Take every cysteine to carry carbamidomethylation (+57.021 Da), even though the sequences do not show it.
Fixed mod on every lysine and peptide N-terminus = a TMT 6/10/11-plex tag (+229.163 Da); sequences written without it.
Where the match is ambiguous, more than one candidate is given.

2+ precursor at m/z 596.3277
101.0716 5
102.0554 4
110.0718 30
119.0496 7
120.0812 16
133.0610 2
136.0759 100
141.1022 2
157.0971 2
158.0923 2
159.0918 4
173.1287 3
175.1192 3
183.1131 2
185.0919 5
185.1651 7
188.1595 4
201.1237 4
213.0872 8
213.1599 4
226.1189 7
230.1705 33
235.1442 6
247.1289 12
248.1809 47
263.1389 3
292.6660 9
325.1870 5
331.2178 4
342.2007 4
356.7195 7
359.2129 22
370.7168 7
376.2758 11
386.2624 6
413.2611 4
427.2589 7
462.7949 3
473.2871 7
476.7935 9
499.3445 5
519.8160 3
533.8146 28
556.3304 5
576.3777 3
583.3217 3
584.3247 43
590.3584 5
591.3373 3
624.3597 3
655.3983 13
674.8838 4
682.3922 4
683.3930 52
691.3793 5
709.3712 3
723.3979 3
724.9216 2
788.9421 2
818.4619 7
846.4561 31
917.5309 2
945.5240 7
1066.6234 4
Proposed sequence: EPQVYVLD (high)
Mods: only the fixed ones
Elemental formula: C52[13C]4H87N10[15N]O17
Theoretical neutral mass: 1190.6386 Da
Precursor mass error: +1.9 ppm
Matched intensity: 56%
Bond coverage: 5 of 7
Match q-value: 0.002
Neutral mass: 1190.641 Da
Cleavage: one end was not made by the enzyme
Marked peaks:
y2 +LD: 247.1289
b1 +E: 359.2129
b3 +PQ: 584.3247
b4 +V: 683.3930
b5 +Y: 846.4561
b6 +V: 945.5240
a1: 331.2178
a3: 556.3304
a4: 655.3983
a5: 818.4619
a6: 917.5309
int. VL-CO: 185.1651
int. VL: 213.1599
int. PQ: 226.1189
int. VY-CO: 235.1442
int. VY: 263.1389
int. PQV: 325.1870
imm Q: 101.0716
imm E: 102.0554
imm Y: 136.0759
tag ion: 230.1705

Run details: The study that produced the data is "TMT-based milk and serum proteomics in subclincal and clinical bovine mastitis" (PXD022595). Sample source (organism): Bos taurus. Conditions of this sample: material: serum. The sample was digested using trypsin. Note that the instrument was Q Exactive.